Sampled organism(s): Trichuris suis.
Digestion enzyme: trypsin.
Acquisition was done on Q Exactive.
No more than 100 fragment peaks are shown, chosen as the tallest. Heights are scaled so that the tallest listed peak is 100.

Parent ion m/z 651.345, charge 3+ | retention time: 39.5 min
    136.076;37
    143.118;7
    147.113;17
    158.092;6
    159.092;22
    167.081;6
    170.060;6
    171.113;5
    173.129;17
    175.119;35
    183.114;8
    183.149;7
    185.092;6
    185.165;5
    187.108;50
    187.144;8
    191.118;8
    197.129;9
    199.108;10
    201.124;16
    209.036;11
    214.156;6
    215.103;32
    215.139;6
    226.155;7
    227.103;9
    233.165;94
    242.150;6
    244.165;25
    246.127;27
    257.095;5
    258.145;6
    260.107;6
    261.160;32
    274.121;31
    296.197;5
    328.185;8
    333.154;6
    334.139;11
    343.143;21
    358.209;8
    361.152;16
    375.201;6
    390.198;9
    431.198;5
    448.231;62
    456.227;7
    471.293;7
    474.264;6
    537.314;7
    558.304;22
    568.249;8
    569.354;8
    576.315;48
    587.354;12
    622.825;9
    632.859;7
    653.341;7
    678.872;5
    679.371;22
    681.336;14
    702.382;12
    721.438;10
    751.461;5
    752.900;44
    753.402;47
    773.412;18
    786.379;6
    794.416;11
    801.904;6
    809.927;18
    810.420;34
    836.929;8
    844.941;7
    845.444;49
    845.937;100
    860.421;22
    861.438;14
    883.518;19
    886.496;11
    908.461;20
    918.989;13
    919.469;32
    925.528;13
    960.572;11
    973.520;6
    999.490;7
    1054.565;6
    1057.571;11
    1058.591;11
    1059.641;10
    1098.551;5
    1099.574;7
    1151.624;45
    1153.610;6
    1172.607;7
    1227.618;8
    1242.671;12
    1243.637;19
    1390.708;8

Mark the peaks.
y1 at 147.113, y2 at 244.165, y3 at 358.209, y4 at 471.293, y6 at 721.438, y8 at 925.528, y9 at 1054.565, y10 at 1151.624, y10²⁺ at 576.315, y11²⁺ at 632.859, b2 at 215.103, b3 at 328.185, y2-H2O at 226.155, b15-H2O²⁺ at 845.937, a2 at 187.108, internal EGF at 334.139, internal C[Carbamidomethyl]LS-H2O at 343.143, internal C[Carbamidomethyl]LS at 361.152, internal PEGFH at 568.249, internal PEGFHI at 681.336

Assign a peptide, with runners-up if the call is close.
  DVIC[Carbamidomethyl]LSLPEGFHILNPK, 0.90
Probably co-isolated: RWLLLSNPSLADIVAER [z=3] - y1 at 175.119, y3 at 375.201, y4 at 474.264, b4 at 569.354, y5 at 587.354, y6 at 702.382, y7 at 773.412, b7 at 883.518, y8 at 886.496